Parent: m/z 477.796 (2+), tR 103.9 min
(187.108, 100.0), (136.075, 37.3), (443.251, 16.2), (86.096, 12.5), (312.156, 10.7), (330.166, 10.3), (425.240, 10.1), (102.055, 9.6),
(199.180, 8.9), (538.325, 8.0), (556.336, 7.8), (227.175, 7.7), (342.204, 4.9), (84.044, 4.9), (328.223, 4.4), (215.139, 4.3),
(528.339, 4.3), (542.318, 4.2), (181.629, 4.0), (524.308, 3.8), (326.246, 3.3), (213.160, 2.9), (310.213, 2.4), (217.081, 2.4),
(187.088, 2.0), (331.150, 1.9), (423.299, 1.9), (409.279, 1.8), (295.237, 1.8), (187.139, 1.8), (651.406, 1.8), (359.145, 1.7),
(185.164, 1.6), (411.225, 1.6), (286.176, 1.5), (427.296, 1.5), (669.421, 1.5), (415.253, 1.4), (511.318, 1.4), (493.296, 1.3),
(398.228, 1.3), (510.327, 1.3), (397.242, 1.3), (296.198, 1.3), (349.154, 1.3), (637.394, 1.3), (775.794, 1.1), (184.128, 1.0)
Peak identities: 187.11: y2+, 286.18: y3+, 227.18: b2+, 342.20: b3+, 443.25: b4+, 556.34: b5+, 669.42: b6+, 425.24: b4-H2O+, 538.33: b5-H2O+, 651.41: b6-H2O+, 199.18: a2+, 415.25: a4+, 528.34: a5+, 185.16: int. LV-CO, 213.16: int. LV, 215.14: int. TI, 217.08: int. DT, 310.21: int. LVP, 312.16: int. LDT-H2O, 326.25: int. ILV, 328.22: int. TIL, 330.17: int. LDT, 423.30: int. ILVP, 427.30: int. TILV, 86.10: Imm-L/I
Suggested sequence: LLDTILVPA [high, 99%]
Explained intensity: 72%
Backbone bonds with an ion: 6 of 8
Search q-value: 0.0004
Residues the ladder does not order: P8-A9

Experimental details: organism=Arabidopsis thaliana. The sample: genotype: DCS2 overexpression (YFP tag); treatment: immunoprecipitation bait DCS2 (YFP tag). The protein sample was treated with trypsin for digestion. How were the spectra acquired? On Orbitrap Fusion, using HCD.